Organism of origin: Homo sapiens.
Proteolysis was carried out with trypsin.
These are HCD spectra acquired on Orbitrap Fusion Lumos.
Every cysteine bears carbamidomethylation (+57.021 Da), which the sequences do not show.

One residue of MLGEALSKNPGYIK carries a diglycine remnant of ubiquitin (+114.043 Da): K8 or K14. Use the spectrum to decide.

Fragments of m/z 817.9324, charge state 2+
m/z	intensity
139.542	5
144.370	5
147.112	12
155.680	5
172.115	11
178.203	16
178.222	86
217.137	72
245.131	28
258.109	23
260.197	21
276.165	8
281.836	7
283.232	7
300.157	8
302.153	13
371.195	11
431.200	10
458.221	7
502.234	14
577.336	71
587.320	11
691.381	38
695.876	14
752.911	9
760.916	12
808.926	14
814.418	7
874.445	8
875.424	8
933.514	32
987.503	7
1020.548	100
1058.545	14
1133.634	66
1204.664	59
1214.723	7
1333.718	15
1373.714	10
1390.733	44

y2 at 260.197, y5 at 577.336 and b9 at 1058.545 can be matched with the modification on K8, but not with it on K14. K8 bears the modification, and the peptide is MLGEALSK[+114.0429]NPGYIK.

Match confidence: near certain, 99%
Peak identities: 1020.548 y8, 217.137 a2, 577.336 y5, 1133.634 y9, 1204.664 y10, 1390.733 y12, 691.381 y6, 933.514 y7, 245.131 b2, 258.109 int(GEA), 260.197 y2, 1333.718 y11, 695.876 y12^2, 808.926 p-H2O^2, 502.234 b5, 1058.545 b9, 302.153 b3, 147.112 y1, 371.195 int(LGEA), 1373.714 y12-NH3, 431.200 b4, 300.157 int(LGE)